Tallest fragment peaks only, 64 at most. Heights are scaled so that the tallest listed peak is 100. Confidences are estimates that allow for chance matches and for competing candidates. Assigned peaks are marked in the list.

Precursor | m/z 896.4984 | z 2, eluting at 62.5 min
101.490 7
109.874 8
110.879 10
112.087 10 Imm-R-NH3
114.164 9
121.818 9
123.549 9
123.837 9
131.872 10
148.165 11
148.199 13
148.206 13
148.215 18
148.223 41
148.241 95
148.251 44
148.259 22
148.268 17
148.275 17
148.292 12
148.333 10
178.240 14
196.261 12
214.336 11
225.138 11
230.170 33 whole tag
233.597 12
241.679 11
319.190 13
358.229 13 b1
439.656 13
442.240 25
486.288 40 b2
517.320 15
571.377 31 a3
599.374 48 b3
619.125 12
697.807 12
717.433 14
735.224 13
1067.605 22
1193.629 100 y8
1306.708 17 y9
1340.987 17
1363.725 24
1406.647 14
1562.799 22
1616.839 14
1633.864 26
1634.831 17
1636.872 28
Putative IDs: {"(+229.16)-QQLQSGRQC(+57.02)TK(+229.16)": 0.90}
Mods: a TMT 6/10/11-plex tag on the N-terminus, carbamidomethylation on C9 and a TMT 6/10/11-plex tag on K11 | Calculated monoisotopic mass: 1790.9827 Da | Precursor error: -0.3 ppm | Bonds covered: 3 of 10 | Source protein: Nuclear receptor subfamily 2 group F member 2 (NR2F2, A0ABI7WJF9) | Protein positions: 428-438 | Taxon: Felis catus | Order taken from the database: Q4-K11

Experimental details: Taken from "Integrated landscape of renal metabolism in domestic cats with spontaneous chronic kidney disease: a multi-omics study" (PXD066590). Sample organism: Felis catus. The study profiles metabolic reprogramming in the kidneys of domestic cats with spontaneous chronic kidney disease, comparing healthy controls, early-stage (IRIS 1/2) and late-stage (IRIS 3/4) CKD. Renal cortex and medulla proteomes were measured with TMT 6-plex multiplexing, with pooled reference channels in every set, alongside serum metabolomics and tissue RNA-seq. The protein sample was treated with trypsin for digestion. MS instrument: Orbitrap Fusion Lumos.